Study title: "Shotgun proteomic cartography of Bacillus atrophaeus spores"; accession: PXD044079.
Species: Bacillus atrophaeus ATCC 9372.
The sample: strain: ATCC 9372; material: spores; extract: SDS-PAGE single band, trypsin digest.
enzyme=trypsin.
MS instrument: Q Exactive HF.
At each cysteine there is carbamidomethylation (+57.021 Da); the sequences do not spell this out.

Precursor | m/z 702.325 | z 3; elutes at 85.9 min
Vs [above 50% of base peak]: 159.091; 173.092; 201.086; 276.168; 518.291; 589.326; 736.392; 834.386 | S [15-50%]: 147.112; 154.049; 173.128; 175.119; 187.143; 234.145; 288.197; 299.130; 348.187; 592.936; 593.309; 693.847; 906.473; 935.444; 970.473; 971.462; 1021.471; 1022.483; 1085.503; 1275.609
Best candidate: AEFKETQWDSM(+15.99)FAGLNSK
ID confidence: 99%
Mods: oxidation on M11 | Molecular formula: C93H137N23O31S | Calculated mass: 2103.9572 Da | Share of listed intensity explained: 66% | Cleavages seen: 10 of 17 | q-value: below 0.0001 | Protein: Cystine ABC transporter (Substrate-binding lipoprotein) (BATR1942_20480, A0ABM5M4V6) | Order taken from the database: A1-E2, F3-Q7, S10-M11, G14-L15
Fragment matches: y7 736.392; Imm-W 159.091; y6 589.326; y5 518.291; a2 173.092; b7 834.386; internal-FK 276.168; b2 201.086; y9 970.473; y1 147.112; y3 348.187; y10 1085.503; y2 234.145